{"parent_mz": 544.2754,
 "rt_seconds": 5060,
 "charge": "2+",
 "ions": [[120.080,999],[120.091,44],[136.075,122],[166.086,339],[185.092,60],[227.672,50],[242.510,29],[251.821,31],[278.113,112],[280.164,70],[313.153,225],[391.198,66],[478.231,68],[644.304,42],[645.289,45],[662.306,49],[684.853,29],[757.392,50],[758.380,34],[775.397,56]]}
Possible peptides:
1. YNLSPSIFF: high, 99%
Mods: none
Molecular formula: C54H74N10O14
Error: -2.2 ppm
Bond coverage: 6 of 8
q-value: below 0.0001
Protein match: Sorbitol dehydrogenase (SORD, Q00796)
Residues: 111-119
Measured neutral mass: 1086.536 Da
What each peak is: F immonium (120.08), Y immonium (136.08), y1 (166.09), int(SP) (185.09), b2 (278.11), y2 (313.15), b3 (391.20), b4 (478.23), b6-H2O (644.30), b6-NH3 (645.29), b6 (662.31), b7-H2O (757.39), b7-NH3 (758.38), b7 (775.40)

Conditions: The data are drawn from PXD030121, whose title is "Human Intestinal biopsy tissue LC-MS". The sample was taken from Homo sapiens. The sample: material: colon biopsy tissue; clinical group: severe ulcerative colitis; treatment: none (no infliximab history). enzyme=trypsin. Acquired on Orbitrap Exploris 480 with HCD.